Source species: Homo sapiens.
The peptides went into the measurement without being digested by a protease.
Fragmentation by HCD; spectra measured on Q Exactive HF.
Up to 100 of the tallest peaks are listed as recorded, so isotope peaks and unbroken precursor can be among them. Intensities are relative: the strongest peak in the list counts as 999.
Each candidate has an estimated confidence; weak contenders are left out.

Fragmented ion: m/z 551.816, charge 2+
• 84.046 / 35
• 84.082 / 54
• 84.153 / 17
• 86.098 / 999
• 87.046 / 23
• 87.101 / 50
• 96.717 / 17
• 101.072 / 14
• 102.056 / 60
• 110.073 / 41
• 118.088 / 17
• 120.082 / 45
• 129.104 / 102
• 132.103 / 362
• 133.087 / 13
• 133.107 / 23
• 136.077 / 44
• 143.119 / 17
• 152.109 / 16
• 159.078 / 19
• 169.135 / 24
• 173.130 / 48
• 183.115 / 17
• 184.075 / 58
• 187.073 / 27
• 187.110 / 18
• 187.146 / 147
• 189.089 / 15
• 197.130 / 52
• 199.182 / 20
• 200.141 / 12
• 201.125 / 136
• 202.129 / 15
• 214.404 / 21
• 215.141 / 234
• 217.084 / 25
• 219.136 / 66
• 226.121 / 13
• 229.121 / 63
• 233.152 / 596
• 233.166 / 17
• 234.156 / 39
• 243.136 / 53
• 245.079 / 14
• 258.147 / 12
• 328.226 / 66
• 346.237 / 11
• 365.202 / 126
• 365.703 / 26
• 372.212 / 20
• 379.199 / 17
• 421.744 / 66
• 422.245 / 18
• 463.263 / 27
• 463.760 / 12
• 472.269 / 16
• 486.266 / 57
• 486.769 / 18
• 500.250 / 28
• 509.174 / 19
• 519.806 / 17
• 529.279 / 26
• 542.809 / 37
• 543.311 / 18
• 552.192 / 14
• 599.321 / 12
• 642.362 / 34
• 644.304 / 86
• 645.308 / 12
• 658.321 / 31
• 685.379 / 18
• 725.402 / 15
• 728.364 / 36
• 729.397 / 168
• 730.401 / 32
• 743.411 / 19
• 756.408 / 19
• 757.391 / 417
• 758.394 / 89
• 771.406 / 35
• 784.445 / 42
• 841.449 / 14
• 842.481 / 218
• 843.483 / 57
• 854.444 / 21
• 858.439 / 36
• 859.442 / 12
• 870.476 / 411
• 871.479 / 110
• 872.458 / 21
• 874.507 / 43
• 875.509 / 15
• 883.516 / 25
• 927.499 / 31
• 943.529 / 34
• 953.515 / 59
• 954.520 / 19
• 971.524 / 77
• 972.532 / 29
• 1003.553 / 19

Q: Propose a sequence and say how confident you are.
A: VEDRSGILTL, 99%

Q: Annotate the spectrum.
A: 84.046 -> imm. E-H2O, 86.098 -> imm. L/I, 87.101 -> imm. L/I isotope, 102.056 -> imm. E, 132.103 -> y1, 133.107 -> y1 isotope, 201.125 -> a2, 202.129 -> a2 isotope, 215.141 -> y2-H2O, 217.084 -> internal-ED-CO, 229.121 -> b2, 233.152 -> y2, 234.156 -> y2 isotope, 245.079 -> internal-ED, 258.147 -> internal-SGI, 328.226 -> y3-H2O, 346.237 -> y3, 379.199 -> b7++, 486.266 -> b9++, 486.769 -> b9++ isotope, 500.250 -> b4, 542.809 -> precursor-H2O++, 543.311 -> precursor-H2O++ isotope, 644.304 -> b6, 645.308 -> b6 isotope, 729.397 -> a7, 730.401 -> a7 isotope, 757.391 -> b7, 758.394 -> b7 isotope, 842.481 -> a8, 843.483 -> a8 isotope, 870.476 -> b8, 871.479 -> b8 isotope, 874.507 -> y8, 875.509 -> y8 isotope, 943.529 -> a9, 953.515 -> b9-H2O, 954.520 -> b9-H2O isotope, 971.524 -> b9, 972.532 -> b9 isotope, 1003.553 -> y9

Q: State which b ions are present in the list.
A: b2, b4, b6, b7, b8 and b9.

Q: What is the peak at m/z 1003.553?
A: The peak at m/z 1003.553 belongs to y9, i.e. the last 9 residues (EDRSGILTL), charge 1+.

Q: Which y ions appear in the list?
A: y1, y2, y3, y8 and y9.

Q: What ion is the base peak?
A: Identity of m/z 86.098: imm. L/I - the immonium ion of leucine or isoleucine.